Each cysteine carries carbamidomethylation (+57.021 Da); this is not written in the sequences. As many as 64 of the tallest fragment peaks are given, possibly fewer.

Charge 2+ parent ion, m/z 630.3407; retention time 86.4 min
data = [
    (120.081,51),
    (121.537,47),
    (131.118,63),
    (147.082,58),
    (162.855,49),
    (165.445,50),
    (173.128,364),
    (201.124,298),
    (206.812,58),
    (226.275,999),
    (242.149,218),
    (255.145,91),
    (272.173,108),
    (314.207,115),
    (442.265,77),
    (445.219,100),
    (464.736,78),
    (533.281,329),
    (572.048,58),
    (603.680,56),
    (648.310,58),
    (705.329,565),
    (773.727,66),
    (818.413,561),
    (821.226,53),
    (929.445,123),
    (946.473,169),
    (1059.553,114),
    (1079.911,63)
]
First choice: SLLQLGDAW[Trp->Kynurenin]PR - 90%
Theoretical neutral mass: 1258.6670 Da | Precursor error: -0.1 ppm | Matched intensity: 67% | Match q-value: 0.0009 | From protein: Acetyl-coenzyme A synthetase (CHLRE_07g353450v5, A8JFR9) | Location: 380-390 | Neutral mass: 1258.667 Da | Order taken from the database: S1-L2, A8-W9, P10-R11
Peak annotations: 272.173 y2 +PR; 533.281 y4 +AW[Trp->Kynurenin]; 648.310 y5 +D; 705.329 y6 +G; 818.413 y7 +L; 946.473 y8 +Q; 1059.553 y9 +L; 201.124 b2 +SL; 314.207 b3 +L; 442.265 b4 +Q; 255.145 y2-NH3; 445.219 y3-NH3; 929.445 y8-NH3; 464.736 y8-H2O^2+; 173.128 a2; 242.149 int(LQ)

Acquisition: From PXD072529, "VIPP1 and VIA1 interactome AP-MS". Species listed for the study: Synechocystis sp. PCC 6803 and Chlamydomonas reinhardtii. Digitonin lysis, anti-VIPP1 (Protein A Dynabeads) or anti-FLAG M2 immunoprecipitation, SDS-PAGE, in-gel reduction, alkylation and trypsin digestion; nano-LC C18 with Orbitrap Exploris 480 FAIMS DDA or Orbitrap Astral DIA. Sample conditions: extract: co-immunoprecipitation eluate, in-gel trypsin digest. Protease for the digest: trypsin. MS2 fragmentation method: HCD.